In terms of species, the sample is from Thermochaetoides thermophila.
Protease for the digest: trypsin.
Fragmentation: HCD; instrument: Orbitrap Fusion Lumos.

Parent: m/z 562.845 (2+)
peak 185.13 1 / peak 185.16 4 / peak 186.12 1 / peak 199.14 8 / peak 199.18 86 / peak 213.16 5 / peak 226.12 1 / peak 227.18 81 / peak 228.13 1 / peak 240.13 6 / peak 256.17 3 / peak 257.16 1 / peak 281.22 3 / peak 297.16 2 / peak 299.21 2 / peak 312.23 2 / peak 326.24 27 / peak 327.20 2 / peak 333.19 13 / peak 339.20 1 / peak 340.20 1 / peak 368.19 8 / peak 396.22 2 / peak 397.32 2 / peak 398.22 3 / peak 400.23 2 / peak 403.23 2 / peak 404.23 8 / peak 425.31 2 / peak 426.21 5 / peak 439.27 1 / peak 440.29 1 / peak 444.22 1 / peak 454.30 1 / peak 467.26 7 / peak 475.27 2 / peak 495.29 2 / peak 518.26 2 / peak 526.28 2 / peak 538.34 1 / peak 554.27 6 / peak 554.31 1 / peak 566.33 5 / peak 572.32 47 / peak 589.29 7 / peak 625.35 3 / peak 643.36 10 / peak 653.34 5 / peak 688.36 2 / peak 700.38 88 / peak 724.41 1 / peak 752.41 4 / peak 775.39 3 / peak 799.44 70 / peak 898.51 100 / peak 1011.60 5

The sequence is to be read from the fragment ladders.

For precursor m/z 562.845 and charge 2+: neutral mass 1123.675 Da.

y series, reading in from the C-terminus, initial value water plus a proton (19.018):
y2 333.19: +314.17 = a gap that may be K + W (this step gives no order)
y3 404.23: +71.04 = A
y4 475.27: +71.04 = A
y5 572.32: +97.05 = P
y6 643.36: +71.04 = A
y7 700.38: +57.02 = G
y8 799.44: +99.06 = V
y9 898.51: +99.07 = V
y10 1011.60: +113.09 = L/I
From: last y ion; to: whole peptide (MH+); difference: 113.08 = L/I

b series read N-terminus first; origin at a proton (1.007):
b2 227.18: +226.17 = tentatively L/I + L/I
b3 326.24: +99.06 = V
b4 425.31: +99.07 = V

What the steps support is LLVVGAPAA<314.17>; they leave the rest open. L = Leu or Ile.

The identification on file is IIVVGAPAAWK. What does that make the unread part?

WK weighs 314.174, for the gap of 314.17.
Calculated mass 1123.675 Da; observed 1123.675 Da.

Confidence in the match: very high, 99%
What each peak is: 185.16 (int(IV-CO)), 199.14 (int(VV)), 199.18 (a2), 213.16 (int(IV)), 226.12 (int(GAP)), 227.18 (b2), 228.13 (int(VGA)), 240.13 (int(APA)), 256.17 (int(VVG)), 297.16 (int(GAPA)), 312.23 (int(IVV)), 326.24 (b3), 327.20 (int(VVGA)), 333.19 (y2), 397.32 (a4), 400.23 (y8 2+), 404.23 (y3), 425.31 (b4), 426.21 (int(PAAW)), 475.27 (y4), 572.32 (y5), 643.36 (y6), 700.38 (y7), 799.44 (y8), 898.51 (y9), 1011.60 (y10)